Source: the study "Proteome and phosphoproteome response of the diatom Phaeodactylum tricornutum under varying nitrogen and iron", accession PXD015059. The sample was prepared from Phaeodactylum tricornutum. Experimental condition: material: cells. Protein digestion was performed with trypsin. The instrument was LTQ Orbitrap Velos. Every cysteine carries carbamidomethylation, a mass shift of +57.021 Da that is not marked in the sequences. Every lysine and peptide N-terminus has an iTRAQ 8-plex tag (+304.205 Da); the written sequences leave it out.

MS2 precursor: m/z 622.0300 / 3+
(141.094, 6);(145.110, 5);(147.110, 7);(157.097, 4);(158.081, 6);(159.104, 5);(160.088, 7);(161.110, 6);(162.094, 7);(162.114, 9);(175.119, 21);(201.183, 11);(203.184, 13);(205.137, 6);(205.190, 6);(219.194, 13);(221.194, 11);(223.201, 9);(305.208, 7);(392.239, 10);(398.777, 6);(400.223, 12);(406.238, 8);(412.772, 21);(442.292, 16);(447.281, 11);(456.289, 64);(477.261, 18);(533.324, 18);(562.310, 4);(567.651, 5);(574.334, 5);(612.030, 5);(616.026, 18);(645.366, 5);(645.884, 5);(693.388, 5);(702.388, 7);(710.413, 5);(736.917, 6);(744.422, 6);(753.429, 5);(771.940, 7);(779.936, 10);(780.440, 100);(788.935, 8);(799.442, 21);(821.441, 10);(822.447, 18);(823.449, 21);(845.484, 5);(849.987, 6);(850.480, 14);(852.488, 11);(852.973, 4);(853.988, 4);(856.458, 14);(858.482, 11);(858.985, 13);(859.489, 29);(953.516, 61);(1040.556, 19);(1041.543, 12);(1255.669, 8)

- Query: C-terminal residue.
  Arginine, R.

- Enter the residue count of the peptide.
  Peptide length = 13 residues.

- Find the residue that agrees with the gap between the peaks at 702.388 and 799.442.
  A difference of 97.054 is observed; it matches proline (P), residue mass 97.053.

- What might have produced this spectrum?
  #1 SKSPGPGAQSALR, probability 99%

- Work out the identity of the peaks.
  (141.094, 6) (unassigned);(145.110, 5) (unassigned);(147.110, 7) (unassigned);(157.097, 4) (unassigned);(158.081, 6) (unassigned);(159.104, 5) (unassigned);(160.088, 7) (unassigned);(161.110, 6) (unassigned);(162.094, 7) (unassigned);(162.114, 9) (unassigned);(175.119, 21) (y1);(201.183, 11) (unassigned);(203.184, 13) (unassigned);(205.137, 6) (unassigned);(205.190, 6) (unassigned);(219.194, 13) (unassigned);(221.194, 11) (unassigned);(223.201, 9) (unassigned);(305.208, 7) (unassigned);(392.239, 10) (b1);(398.777, 6) (unassigned);(400.223, 12) (y8^2);(406.238, 8) (unassigned);(412.772, 21) (b2^2);(442.292, 16) (unassigned);(447.281, 11) (b3-H2O^2);(456.289, 64) (b3^2);(477.261, 18) (y10^2);(533.324, 18) (b5^2);(562.310, 4) (unassigned);(567.651, 5) (unassigned);(574.334, 5) (y5);(612.030, 5) (unassigned);(616.026, 18) (precursor-H2O^3);(645.366, 5) (y6);(645.884, 5) (b8^2);(693.388, 5) (unassigned);(702.388, 7) (y7);(710.413, 5) (unassigned);(736.917, 6) (y12^2);(744.422, 6) (b10-H2O^2);(753.429, 5) (b10^2);(771.940, 7) (unassigned);(779.936, 10) (b11-H2O^2);(780.440, 100) (b11-NH3^2);(788.935, 8) (b11^2);(799.442, 21) (y8);(821.441, 10) (unassigned);(822.447, 18) (unassigned);(823.449, 21) (unassigned);(845.484, 5) (b12^2);(849.987, 6) (unassigned);(850.480, 14) (unassigned);(852.488, 11) (unassigned);(852.973, 4) (unassigned);(853.988, 4) (unassigned);(856.458, 14) (y9);(858.482, 11) (unassigned);(858.985, 13) (unassigned);(859.489, 29) (unassigned);(953.516, 61) (y10);(1040.556, 19) (y11);(1041.543, 12) (unassigned);(1255.669, 8) (unassigned)

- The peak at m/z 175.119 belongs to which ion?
  For m/z 175.119, the assignment is y1: the last residue (R), charge 1+.

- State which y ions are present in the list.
  y1, y5, y6, y7, y8, y9, y10, y11 and y12.

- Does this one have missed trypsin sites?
  Missed cleavage count: 1; located after K2.

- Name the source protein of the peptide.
  40S ribosomal protein S14 (PHATRDRAFT_50886, B7FXK9), residues 99 to 111.